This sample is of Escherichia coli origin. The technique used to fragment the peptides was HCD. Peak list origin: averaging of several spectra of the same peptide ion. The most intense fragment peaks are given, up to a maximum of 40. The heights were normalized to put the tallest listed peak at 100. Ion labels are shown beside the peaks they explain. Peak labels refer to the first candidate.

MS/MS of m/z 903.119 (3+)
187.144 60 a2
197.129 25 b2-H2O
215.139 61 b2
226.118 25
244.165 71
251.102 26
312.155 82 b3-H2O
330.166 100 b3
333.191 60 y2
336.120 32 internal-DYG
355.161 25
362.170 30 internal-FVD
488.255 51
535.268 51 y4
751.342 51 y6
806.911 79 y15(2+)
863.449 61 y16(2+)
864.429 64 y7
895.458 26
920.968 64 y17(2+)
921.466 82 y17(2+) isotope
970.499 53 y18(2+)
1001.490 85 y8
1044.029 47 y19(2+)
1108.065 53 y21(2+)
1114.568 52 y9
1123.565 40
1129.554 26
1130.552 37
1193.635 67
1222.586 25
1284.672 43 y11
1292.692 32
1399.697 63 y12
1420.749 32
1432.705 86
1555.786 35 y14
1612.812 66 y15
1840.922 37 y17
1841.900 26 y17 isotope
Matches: {"LTDYGAFVDLGGVDGLLHITDMAWK": "99%"}
Calculated mass: 2706.3363 Da
Bonds covered: 17 of 24
Source protein: Small ribosomal subunit protein bS1 (rpsA, P0AG67)
Residues: 202-226
Organism: Escherichia coli
Order taken from the database: L1-T2, G5-A6, G12-V13, G15-L16, T20-D21, M22-A23, W24-K25